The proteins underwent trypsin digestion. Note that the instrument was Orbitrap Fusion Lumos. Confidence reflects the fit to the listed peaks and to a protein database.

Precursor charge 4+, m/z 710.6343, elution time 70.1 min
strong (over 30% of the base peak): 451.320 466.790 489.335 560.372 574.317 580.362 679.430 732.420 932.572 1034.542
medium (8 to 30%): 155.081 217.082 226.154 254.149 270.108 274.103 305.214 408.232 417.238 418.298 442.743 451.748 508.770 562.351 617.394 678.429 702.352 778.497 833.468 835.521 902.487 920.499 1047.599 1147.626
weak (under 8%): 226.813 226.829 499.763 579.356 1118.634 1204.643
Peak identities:
y2: 580.362
y3: 679.430
y1: 451.320
b5: 732.420
y6: 932.572
b8: 1034.542
y6^2: 466.790
b3: 560.372
b2: 489.335
b1: 418.298
b6: 833.468
b7: 920.499
PGV internal: 254.149
b7-H2O: 902.487
b4: 617.394
b9: 1147.626
PG internal: 155.081
y5: 835.521
GDT internal: 274.103
y2-H2O: 562.351
y7: 1047.599
DT internal: 217.082
y4: 778.497
DPG internal: 270.108
intact tag: 305.214
b10: 1204.643
y8: 1118.634
Candidate: (+304.21)-IAAGDTSNLGDTSTLADPGVVEK(+304.21) (99%)
Mods: a TMTpro tag on the N-terminus and a TMTpro tag on K23 | Calculated monoisotopic mass: 2838.5108 Da | Error: -0.9 ppm | Matched intensity: 81% | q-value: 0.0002 | Measured neutral mass: 2838.508 Da